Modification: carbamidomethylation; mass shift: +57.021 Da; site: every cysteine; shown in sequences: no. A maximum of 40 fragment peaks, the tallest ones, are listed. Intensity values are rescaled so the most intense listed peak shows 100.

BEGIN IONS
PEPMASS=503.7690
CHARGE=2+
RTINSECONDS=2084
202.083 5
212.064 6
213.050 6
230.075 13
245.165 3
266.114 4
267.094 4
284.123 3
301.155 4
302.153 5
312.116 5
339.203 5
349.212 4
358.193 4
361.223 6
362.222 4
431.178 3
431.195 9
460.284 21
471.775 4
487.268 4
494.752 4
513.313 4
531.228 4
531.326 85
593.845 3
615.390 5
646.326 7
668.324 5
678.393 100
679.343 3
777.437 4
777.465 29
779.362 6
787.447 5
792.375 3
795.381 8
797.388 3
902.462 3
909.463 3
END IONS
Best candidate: DNVFAVVSR
Probability: 0.99
Modified residues: none | Molecular formula: C44H71N13O14 | Matched intensity: 71% | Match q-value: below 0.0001 | Species: Caulobacter vibrioides | Measured neutral mass: 1005.523 Da | Order not fixed by the main ion series: D1-N2, V7-R9
Peak labels:
202.083  a2
212.064  b2-H2O
213.050  b2-NH3
230.075  b2
301.155  a3
312.116  b3-NH3
361.223  y3
460.284  y4
513.313  y5-H2O
531.326  y5
646.326  b6
678.393  y6
777.465  y7

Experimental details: Sample source (organism): Caulobacter vibrioides NA1000. Caulobacter vibrioides strains with mutated or truncated PcoB (outer membrane copper transporter) and PcoA were compared by proteomics of periplasmic/outer membrane fractions. The study asks how the PcoB N-terminal domain affects PcoA and PcoB abundance and stability. Sample conditions: strain: NA1000; medium: PYE. Peptides were generated by digestion with trypsin. The peptides were measured on timsTOF Pro.